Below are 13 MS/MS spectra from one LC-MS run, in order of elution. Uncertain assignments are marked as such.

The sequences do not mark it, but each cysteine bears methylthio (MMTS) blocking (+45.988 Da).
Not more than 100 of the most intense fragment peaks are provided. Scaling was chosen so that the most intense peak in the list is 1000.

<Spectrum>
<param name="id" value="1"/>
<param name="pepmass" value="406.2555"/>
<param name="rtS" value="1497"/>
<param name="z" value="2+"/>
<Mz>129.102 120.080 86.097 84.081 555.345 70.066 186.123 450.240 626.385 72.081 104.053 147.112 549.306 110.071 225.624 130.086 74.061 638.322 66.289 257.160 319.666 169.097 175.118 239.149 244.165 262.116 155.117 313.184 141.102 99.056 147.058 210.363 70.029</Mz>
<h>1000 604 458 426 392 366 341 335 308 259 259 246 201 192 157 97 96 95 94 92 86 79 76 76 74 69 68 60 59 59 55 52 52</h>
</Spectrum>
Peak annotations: 147.112: y1, 555.345: y5, 626.385: y6, 186.123: b2, 257.160: b3, 129.102: y1-H2O, 130.086: y1-NH3, 169.097: b2-NH3, 239.149: b3-H2O, 70.066: imm(P), 74.061: imm(T), 84.081: imm(K-NH3), 86.097: imm(L/I)
Possible sequences:
1. GKAPPLTK (prob. 90%)
Theoretical neutral mass: 810.4963 Da; Precursor error: +0.1 ppm; Bonds covered: 3 of 7; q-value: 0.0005; Source protein: Phospholipid-transporting ATPase accessory subunit CDC50 (CDC50, P25656); Location: 8-15; Taxon: Saccharomyces cerevisiae

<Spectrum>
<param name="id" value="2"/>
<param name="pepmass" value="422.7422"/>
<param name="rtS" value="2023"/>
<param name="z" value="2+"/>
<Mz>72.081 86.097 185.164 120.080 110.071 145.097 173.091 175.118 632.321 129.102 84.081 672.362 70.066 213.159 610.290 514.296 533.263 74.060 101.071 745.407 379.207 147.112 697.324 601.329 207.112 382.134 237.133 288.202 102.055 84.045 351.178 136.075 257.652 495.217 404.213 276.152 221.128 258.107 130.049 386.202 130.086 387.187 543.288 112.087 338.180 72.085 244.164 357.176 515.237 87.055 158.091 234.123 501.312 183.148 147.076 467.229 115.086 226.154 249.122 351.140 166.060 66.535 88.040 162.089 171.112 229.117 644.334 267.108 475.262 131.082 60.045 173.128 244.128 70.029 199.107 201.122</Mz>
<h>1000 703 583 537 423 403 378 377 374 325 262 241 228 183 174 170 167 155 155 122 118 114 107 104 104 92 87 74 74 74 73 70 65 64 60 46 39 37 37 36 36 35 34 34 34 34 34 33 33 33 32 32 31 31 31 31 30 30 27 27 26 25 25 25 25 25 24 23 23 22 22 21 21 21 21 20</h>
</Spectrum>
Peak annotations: 147.112: y1, 276.152: y2, 404.213: y3, 533.263: y4, 632.321: y5, 745.407: y6, 213.159: b2, 129.102: y1-H2O, 130.086: y1-NH3, 386.202: y3-H2O, 387.187: y3-NH3, 515.237: y4-H2O, 185.164: a2, 357.176: int. VEQ, 72.081: imm(V), 84.045: imm(E-H2O), 84.081: imm(K-NH3), 86.097: imm(L/I), 101.071: imm(Q), 102.055: imm(E)
Possible sequences:
1. VLVEQEK (prob. 99%)
Theoretical neutral mass: 843.4702 Da; Precursor error: -0.4 ppm; Bonds covered: 6 of 6; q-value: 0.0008; Source protein: Protein EMP47 (EMP47, P43555); Location: 386-392; Taxon: Saccharomyces cerevisiae
Probable co-eluting peptide: TAASPIER (2+, m/z 422.73): 173.091: b2, 175.118: y1, 244.128: b3, 514.296: y4, 601.329: y5, 672.362: y6

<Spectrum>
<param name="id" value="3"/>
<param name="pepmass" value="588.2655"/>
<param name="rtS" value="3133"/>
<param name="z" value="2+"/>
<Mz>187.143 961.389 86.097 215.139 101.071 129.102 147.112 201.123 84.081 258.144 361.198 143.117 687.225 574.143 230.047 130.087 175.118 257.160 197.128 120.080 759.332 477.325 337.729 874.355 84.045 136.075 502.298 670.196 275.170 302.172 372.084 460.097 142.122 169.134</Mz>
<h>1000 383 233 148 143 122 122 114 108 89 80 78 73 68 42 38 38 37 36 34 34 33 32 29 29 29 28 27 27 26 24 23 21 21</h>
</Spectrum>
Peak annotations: 147.112: y1, 874.355: y8, 961.389: y9, 215.139: b2, 302.172: b3, 129.102: y1-H2O, 130.087: y1-NH3, 197.128: b2-H2O, 187.143: a2, 201.123: int. LS, 84.081: imm(K-NH3), 86.097: imm(L/I), 136.075: imm(Y)
Possible sequences:
1. TLSM[Oxidation]AGSYSDK (prob. 90%)
Theoretical neutral mass: 1174.5176 Da; Precursor error: -1.0 ppm; Bonds covered: 3 of 10; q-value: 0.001; Source protein: Protein ZDS1 (ZDS1, P50111); Location: 305-315; Taxon: Saccharomyces cerevisiae

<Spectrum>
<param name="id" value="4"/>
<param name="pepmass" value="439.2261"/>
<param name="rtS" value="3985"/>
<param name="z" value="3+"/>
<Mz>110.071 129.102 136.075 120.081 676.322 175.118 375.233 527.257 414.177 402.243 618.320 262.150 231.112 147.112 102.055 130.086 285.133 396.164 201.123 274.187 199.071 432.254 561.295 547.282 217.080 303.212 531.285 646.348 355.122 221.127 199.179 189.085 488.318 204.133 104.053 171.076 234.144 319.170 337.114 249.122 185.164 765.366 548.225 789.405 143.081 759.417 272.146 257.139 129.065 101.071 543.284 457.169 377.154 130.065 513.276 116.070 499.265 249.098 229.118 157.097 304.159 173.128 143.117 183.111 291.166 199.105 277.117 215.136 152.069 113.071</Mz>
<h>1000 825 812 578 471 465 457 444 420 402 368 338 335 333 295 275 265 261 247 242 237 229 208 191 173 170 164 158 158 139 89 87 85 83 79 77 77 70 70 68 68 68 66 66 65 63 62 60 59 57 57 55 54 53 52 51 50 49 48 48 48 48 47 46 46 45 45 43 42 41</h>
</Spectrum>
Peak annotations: 147.112: y1, 303.212: y2, 432.254: y3, 561.295: y4, 676.322: y5, 789.405: y6, 285.133: b2, 414.177: b3, 527.257: b4, 129.102: y1-H2O, 130.086: y1-NH3, 543.284: y4-H2O, 272.146: y4-H2O^2, 396.164: b3-H2O, 257.139: a2, 499.265: a4, 102.055: imm(E), 110.071: imm(H), 120.081: imm(F)
Possible sequences:
1. HFEILDEERK (prob. 99%)
Theoretical neutral mass: 1314.6568 Da; Precursor error: -0.3 ppm; Bonds covered: 8 of 9; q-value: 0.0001; Source protein: Nucleolar pre-ribosomal-associated protein 2 (URB2, P47108); Location: 547-556; Taxon: Saccharomyces cerevisiae

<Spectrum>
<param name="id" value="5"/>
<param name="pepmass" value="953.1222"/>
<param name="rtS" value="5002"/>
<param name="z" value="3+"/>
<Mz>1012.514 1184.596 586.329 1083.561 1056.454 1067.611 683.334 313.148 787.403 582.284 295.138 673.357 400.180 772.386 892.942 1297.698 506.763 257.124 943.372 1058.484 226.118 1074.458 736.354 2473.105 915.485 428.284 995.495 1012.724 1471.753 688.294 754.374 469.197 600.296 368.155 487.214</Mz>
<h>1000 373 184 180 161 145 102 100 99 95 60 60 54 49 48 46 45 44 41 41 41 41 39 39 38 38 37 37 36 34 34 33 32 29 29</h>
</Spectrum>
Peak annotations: 586.329: y5, 673.357: y6, 787.403: y7, 1012.514: y9, 506.763: y9^2, 1083.561: y10, 1184.596: y11, 1297.698: y12, 1471.753: y14, 688.294: b6, 1074.458: b10, 995.495: y9-NH3, 943.372: b9-H2O, 1056.454: b10-H2O, 226.118: int. PQ, 257.124: int. QQ, 295.138: int. PSQ-H2O, 313.148: int. PSQ, 400.180: int. PSQS, 487.214: int. PSQSS, 600.296: int. PSQSSI
Possible sequences:
1. SEQQQSDASIPSQSSITAPQNSPSNLR (prob. 90%)
Theoretical neutral mass: 2856.3486 Da; Precursor error: -1.3 ppm; Bonds covered: 10 of 26; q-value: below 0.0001; Source protein: pH-response regulator protein palF/RIM8 (RIM8, P53179); Location: 463-489; Taxon: Saccharomyces cerevisiae

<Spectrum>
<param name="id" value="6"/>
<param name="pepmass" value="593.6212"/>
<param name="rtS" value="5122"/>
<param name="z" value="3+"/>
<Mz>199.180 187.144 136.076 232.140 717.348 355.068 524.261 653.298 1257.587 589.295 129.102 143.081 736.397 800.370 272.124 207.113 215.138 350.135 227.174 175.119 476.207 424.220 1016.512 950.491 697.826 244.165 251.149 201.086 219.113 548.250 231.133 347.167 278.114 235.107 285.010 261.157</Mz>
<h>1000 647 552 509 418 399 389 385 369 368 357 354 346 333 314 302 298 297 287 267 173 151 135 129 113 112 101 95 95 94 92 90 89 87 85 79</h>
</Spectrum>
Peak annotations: 175.119: y1, 524.261: y3, 653.298: y4, 800.370: y5, 1257.587: y9, 697.826: y10^2, 143.081: b2, 272.124: b3, 136.076: imm(Y)
Possible sequences:
1. AAEIHKEAEFEYWR (prob. 99%)
Theoretical neutral mass: 1777.8424 Da; Precursor error: -0.3 ppm; Bonds covered: 8 of 13; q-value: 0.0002; Source protein: ULP1-interacting protein 3 (UIP3, P39547); Location: 213-226; Taxon: Saccharomyces cerevisiae

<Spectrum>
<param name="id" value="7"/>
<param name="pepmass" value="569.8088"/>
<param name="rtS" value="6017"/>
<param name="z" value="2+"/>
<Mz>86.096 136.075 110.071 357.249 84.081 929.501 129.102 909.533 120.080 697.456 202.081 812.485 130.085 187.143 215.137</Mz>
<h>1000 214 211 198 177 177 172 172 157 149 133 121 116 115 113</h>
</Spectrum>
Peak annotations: 357.249: y3, 697.456: y7, 812.485: y8, 909.533: y9, 129.102: y1-H2O, 130.085: y1-NH3, 202.081: a2, 84.081: imm(K-NH3), 86.096: imm(L/I)
Possible sequences:
1. NDPDGLGLPLK (prob. 90%)
Theoretical neutral mass: 1137.6030 Da; Precursor error: +0.1 ppm; Bonds covered: 4 of 10; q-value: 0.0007; Source protein: Proteasome activator BLM10 (BLM10, P43583); Location: 1829-1839; Taxon: Saccharomyces cerevisiae

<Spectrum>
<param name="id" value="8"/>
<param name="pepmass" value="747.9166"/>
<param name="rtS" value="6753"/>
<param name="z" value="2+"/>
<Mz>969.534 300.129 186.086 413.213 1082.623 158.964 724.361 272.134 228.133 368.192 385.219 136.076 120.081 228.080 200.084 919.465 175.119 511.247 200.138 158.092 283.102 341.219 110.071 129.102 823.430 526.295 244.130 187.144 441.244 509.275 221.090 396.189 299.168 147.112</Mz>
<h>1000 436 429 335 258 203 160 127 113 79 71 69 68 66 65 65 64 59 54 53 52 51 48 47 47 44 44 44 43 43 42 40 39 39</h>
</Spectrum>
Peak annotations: 147.112: y1, 969.534: y9, 1082.623: y10, 186.086: b2, 300.129: b3, 413.213: b4, 526.295: b5, 129.102: y1-H2O, 283.102: b3-NH3, 396.189: b4-NH3, 509.275: b5-NH3, 158.092: a2, 272.134: a3, 385.219: a4, 200.138: int. NI-CO, 228.133: int. NI, 299.168: int. ANI, 341.219: int. NIL, 441.244: int. VQNV, 511.247: int. PADVQ
Possible sequences:
1. NANILPADVQNVVK (prob. 90%)
Theoretical neutral mass: 1493.8202 Da; Precursor error: -1.0 ppm; Bonds covered: 5 of 13; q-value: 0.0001; Source protein: Genetic interactor of prohibitin 7, mitochondrial (GEP7, P53171); Location: 219-232; Taxon: Saccharomyces cerevisiae

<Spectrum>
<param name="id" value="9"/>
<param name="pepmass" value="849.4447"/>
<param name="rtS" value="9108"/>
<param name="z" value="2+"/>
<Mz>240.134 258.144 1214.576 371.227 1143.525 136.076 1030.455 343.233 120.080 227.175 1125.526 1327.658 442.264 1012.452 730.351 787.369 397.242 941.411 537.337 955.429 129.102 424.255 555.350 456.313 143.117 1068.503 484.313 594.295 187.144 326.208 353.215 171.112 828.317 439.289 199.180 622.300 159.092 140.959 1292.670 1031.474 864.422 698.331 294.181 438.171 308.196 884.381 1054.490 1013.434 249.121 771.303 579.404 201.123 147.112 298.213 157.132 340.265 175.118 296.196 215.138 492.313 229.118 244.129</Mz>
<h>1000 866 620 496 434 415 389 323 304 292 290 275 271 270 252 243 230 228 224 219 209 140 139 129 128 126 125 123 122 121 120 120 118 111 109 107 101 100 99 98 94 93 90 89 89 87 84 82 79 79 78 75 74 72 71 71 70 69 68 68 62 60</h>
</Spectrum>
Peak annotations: 730.351: y7, 787.369: y8, 1030.455: y10, 1214.576: y12, 1327.658: y13, 258.144: b3, 371.227: b4, 484.313: b5, 555.350: b6, 1012.452: y10-H2O, 1013.434: y10-NH3, 1125.526: y11-H2O, 240.134: b3-H2O, 353.215: b4-H2O, 537.337: b6-H2O, 343.233: a4, 456.313: a5, 143.117: int. GL-CO, 171.112: int. GL, 199.180: int. LL-CO, 201.123: int. SL, 227.175: int. LL, 298.213: int. LLA, 438.171: int. NEGH, 120.080: imm(F)
Possible sequences:
1. GSLLLAINEGHEGFGLA (prob. 90%)
Theoretical neutral mass: 1696.8784 Da; Precursor error: -2.1 ppm; Bonds covered: 7 of 16; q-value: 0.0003; Source protein: E3 ubiquitin-protein ligase TOM1 (TOM1, Q03280); Location: 3252-3268; Taxon: Saccharomyces cerevisiae

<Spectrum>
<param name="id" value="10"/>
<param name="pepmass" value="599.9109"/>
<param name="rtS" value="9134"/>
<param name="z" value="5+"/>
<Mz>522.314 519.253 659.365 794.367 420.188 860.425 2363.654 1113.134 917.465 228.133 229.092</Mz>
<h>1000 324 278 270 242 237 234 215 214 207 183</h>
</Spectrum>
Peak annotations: 522.314: y4, 659.365: y5, 917.465: y7, 420.188: b3, 519.253: b4, 860.425: b7, 228.133: int. QV, 229.092: int. NN
Possible sequences:
1. YQQVLNNILTTFKGDITEEEHPIHR (prob. 90%)
Theoretical neutral mass: 2994.5199 Da; Precursor error: -0.6 ppm; Bonds covered: 6 of 24; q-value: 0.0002; Source protein: Pumilio homology domain family member 6 (PUF6, Q04373); Location: 525-549; Taxon: Saccharomyces cerevisiae

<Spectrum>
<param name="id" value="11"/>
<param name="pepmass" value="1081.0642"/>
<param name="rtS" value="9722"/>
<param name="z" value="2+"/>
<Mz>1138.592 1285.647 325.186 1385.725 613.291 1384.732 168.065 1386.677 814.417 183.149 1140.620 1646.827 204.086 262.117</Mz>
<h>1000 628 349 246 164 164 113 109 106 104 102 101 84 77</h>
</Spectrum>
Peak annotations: 814.417: y6, 1138.592: y9, 1285.647: y10, 1384.732: y11, 613.291: b6-NH3, 262.117: int. NF, 325.186: int. PIN, 1385.725: y11 iso1
Possible sequences:
1. GFTPINFVFPNLPLEHYR (prob. 60%)
2. none of these (prob. 40%)

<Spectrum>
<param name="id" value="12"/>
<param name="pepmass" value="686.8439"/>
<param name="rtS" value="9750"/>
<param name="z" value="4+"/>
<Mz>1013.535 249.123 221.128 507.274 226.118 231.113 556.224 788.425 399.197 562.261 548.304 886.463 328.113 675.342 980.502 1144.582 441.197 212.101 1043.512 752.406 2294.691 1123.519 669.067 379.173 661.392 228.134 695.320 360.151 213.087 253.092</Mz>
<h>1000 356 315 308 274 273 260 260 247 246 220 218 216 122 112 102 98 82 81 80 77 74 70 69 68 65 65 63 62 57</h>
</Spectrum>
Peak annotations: 399.197: y3, 562.261: y4, 675.342: y5, 788.425: y6, 1013.535: y8, 507.274: y8^2, 249.123: b2, 695.320: b12^2, 231.113: b2-H2O, 360.151: b3-H2O, 221.128: a2, 226.118: int. PQ, 228.134: int. VQ, 253.092: int. HD, 752.406: int. PQILYH
Possible sequences:
1. FTEFAAEIEHDVQTLPQILYHDK (prob. 90%)
Theoretical neutral mass: 2743.3493 Da; Precursor error: -1.0 ppm; Bonds covered: 7 of 22; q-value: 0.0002; Source protein: U3 small nucleolar RNA-associated protein 20 (UTP20, P35194); Location: 63-85; Taxon: Saccharomyces cerevisiae

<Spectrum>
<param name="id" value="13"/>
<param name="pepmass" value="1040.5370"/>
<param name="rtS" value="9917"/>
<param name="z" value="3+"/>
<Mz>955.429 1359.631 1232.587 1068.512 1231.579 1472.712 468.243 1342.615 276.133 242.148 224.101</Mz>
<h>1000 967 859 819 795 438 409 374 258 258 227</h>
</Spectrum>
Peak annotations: 468.243: y4, 955.429: y8, 1068.512: y9, 1231.579: y10, 1359.631: y11, 1472.712: y12, 1342.615: y11-NH3, 242.148: int. QL, 276.133: int. FQ, 1232.587: y10 iso1
Possible sequences:
1. IKDNPTNILSYFQLIQYLETQESYAK (prob. 60%)
2. none of these (prob. 40%)

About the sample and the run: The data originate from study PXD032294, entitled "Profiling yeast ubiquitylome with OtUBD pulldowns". The sample was obtained from Saccharomyces cerevisiae. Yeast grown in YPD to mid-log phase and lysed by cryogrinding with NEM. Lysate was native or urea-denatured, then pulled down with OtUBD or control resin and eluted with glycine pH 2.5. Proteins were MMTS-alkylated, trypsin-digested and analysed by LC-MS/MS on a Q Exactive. Proteins were cut into peptides with trypsin. Source instrument: Q Exactive.